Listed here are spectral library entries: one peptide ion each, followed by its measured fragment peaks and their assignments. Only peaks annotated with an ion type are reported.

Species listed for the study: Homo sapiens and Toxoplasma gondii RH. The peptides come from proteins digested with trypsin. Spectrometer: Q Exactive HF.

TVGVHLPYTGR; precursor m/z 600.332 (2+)
173.129: 75 (a(2)) | 175.120: 111 (y(1)) | 201.124: 139 (b(2)) | 258.145: 100 (b(3)) | 576.278: 82 (y(5)-NH3) | 593.306: 999 (y(5)) | 706.389: 380 (y(6)) | 843.450: 686 (y(7)) | 999.538: 670 (y(9))
Confidence: high

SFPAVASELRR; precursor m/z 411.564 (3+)
120.081: 467 (immonium F) | 175.120: 348 (y(1)) | 207.113: 290 (a(2)) | 235.108: 188 (b(2)) | 415.747: 365 (y(7)++) | 451.267: 954 (y(8)++) | 499.792: 999 (y(9)++) | 714.395: 327 (y(6)-NH3) | 731.414: 281 (y(6)) | 813.463: 190 (y(7)-NH3)
Confidence: high

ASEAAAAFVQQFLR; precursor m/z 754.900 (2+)
175.119: 23 (y(1)) | 270.109: 45 (b(3)-H2O) | 288.119: 47 (b(3)) | 341.146: 43 (b(4)-H2O) | 359.157: 44 (b(4)) | 361.185: 20 (int(AAAF)) | 412.183: 57 (b(5)-H2O) | 430.196: 40 (b(5)) | 435.272: 25 (y(3)) | 483.220: 47 (b(6)-H2O)
501.229: 25 (b(6)) | 563.334: 45 (y(4)) | 674.361: 42 (y(5)-NH3) | 691.390: 176 (y(5)) | 790.458: 279 (y(6)) | 920.504: 23 (y(7)-NH3) | 937.528: 719 (y(7)) | 1008.565: 946 (y(8)) | 1079.600: 999 (y(9)) | 1150.639: 696 (y(10))
1221.681: 276 (y(11))
Confidence: high

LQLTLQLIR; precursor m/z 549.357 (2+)
175.119: 13 (y(1)) | 225.124: 20 (b(2)-NH3) | 242.150: 53 (b(2)) | 355.234: 12 (b(3)) | 401.289: 14 (y(3)) | 456.284: 14 (b(4)) | 483.813: 27 (y(8)-H2O++) | 512.323: 12 (y(4)-NH3) | 529.345: 73 (y(4)) | 642.429: 122 (y(5))
743.478: 412 (y(6)) | 838.547: 59 (y(7)-H2O) | 856.563: 999 (y(7)) | 967.595: 167 (y(8)-NH3) | 984.617: 68 (y(8))
Confidence: high